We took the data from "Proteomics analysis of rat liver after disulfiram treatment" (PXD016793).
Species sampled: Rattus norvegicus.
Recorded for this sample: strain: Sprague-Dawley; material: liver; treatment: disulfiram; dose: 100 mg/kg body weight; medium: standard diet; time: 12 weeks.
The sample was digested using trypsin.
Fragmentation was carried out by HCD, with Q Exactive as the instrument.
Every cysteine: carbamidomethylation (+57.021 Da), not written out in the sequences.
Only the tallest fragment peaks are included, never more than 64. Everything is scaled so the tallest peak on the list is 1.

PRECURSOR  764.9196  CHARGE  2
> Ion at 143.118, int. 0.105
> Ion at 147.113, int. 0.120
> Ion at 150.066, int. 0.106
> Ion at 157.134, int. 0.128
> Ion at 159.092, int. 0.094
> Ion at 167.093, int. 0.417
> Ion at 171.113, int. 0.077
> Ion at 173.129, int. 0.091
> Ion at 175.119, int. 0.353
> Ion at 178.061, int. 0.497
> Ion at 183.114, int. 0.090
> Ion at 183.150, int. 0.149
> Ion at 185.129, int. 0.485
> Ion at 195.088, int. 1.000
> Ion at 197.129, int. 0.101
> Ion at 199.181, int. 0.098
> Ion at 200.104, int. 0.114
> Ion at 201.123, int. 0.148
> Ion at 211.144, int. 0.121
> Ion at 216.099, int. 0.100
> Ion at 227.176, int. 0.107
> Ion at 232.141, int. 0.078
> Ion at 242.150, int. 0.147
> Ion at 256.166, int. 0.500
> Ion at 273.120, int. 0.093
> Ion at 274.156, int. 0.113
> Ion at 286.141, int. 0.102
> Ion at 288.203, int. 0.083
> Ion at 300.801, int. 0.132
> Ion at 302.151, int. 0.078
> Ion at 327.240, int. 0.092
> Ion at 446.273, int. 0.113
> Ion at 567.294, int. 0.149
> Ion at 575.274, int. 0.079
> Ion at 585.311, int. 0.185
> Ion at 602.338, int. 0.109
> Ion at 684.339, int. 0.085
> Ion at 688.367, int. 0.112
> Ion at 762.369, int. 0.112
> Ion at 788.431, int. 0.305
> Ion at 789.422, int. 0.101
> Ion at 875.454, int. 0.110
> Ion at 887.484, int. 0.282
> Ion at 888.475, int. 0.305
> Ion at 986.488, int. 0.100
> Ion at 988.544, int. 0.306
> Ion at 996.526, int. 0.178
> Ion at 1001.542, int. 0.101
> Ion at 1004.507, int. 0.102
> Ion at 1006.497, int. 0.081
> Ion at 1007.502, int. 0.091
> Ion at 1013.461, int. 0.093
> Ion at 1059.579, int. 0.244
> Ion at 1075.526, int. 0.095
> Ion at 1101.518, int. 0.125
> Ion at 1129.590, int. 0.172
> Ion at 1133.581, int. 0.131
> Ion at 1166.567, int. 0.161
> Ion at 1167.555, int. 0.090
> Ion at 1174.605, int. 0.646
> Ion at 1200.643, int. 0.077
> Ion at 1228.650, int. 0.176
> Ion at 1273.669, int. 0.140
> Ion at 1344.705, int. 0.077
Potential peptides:
1) LAAVDATVN(deam)QVLASR - 0.65
2) LAAVDATVNQ(deam)VLASR - 0.30
Too few site-determining ions to place the modification firmly.
Measured neutral mass: 1527.825 Da
Fragment annotation under the best match: 175.119 [y1], 446.273 [y4], 788.431 [y7], 887.484 [y8], 988.544 [y9], 1059.579 [y10], 1174.605 [y11], 1273.669 [y12], 1344.705 [y13], 185.129 [b2], 256.166 [b3], 157.134 [a2], 242.150 [int(AAV)], 286.141 [int(AVD)]